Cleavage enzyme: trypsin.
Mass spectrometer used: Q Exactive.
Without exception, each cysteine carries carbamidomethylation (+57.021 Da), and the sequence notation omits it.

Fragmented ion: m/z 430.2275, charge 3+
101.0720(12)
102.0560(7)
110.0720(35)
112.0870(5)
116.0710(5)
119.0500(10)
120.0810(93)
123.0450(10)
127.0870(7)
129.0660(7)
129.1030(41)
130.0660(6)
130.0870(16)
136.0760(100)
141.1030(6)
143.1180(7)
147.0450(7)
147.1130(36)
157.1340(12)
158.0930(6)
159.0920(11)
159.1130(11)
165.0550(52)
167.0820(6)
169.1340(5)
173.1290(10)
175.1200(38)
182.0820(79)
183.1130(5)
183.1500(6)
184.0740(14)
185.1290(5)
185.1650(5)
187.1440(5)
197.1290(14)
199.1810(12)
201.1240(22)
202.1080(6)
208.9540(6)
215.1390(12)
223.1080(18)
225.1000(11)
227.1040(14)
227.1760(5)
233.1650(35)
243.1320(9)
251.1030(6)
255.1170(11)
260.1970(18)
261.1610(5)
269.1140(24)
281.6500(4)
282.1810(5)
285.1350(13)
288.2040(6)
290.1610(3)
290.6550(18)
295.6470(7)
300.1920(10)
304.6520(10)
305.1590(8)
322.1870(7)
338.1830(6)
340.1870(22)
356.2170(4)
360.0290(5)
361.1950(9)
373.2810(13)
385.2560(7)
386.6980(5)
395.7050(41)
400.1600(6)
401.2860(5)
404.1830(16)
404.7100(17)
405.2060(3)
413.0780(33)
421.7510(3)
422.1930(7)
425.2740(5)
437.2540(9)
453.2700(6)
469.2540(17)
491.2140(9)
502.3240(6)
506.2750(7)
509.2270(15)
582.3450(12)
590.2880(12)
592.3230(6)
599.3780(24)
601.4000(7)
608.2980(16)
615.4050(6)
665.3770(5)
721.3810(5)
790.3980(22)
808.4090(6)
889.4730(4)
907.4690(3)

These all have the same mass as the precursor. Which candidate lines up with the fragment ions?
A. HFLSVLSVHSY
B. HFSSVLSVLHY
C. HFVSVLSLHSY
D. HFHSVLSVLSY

D, that is, HFHSVLSVLSY.

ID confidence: confident
Fragment ions:
  110.0720 H immonium
  120.0810 F immonium
  136.0760 Y immonium
  173.1290 int LS-28
  182.0820 y1
  183.1130 int LS-18
  201.1240 int LS
  225.1000 int HS
  251.1030 y2-18
  255.1170 b4^2
  269.1140 y2
  282.1810 int SVL-18
  285.1350 b2
  295.6470 b5-18^2
  300.1920 int SVL
  304.6520 b5^2
  361.1950 b6^2
  395.7050 b7-18^2
  404.1830 b3-18
  404.7100 b7^2
  422.1930 b3
  437.2540 int HSVL
  491.2140 b4-18
  509.2270 b4
  590.2880 b5-18
  608.2980 b5
  721.3810 b6
  790.3980 b7-18
  808.4090 b7
  889.4730 b8-18